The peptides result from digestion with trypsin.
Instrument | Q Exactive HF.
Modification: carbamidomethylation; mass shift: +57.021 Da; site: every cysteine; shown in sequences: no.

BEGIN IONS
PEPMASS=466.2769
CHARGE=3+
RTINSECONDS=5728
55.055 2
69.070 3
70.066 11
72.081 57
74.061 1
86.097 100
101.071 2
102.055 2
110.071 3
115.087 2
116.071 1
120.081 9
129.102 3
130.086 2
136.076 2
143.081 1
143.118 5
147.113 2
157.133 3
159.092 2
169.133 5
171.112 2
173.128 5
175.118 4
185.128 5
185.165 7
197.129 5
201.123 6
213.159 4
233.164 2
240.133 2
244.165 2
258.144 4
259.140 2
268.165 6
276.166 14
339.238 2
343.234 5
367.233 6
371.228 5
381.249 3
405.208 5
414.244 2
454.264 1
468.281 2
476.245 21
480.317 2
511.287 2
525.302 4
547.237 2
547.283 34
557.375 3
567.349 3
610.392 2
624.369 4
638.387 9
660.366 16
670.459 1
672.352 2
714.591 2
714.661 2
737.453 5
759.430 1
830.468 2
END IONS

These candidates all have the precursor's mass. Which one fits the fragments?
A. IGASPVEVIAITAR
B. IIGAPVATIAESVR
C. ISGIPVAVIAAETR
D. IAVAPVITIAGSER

C, which is ISGIPVAVIAAETR. Counting the matched b and y ions gives 3 for A, 1 for B, 15 for C and 2 for D.

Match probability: 0.99
Ion assignments: 175.118 (y1), 276.166 (y2), 405.208 (y3), 476.245 (y4), 547.283 (y5), 660.366 (y6), 759.430 (y7), 830.468 (y8), 201.123 (b2), 258.144 (b3), 371.228 (b4), 468.281 (b5), 567.349 (b6), 638.387 (b7), 737.453 (b8), 259.140 (y2-NH3), 240.133 (b3-H2O), 173.128 (a2), 343.234 (a4), 610.392 (a7), 115.087 (int AA-CO), 143.081 (int AA), 143.118 (int GI-CO), 157.133 (int IA-CO), 169.133 (int PV-CO), 171.112 (int GI), 185.128 (int IA), 185.165 (int VI-CO), 197.129 (int PV), 213.159 (int VI), 268.165 (int GIP), 367.233 (int GIPV), 381.249 (int IPVA), 480.317 (int PVAVI), 70.066 (immonium P), 72.081 (immonium V), 74.061 (immonium T), 86.097 (immonium L/I), 102.055 (immonium E)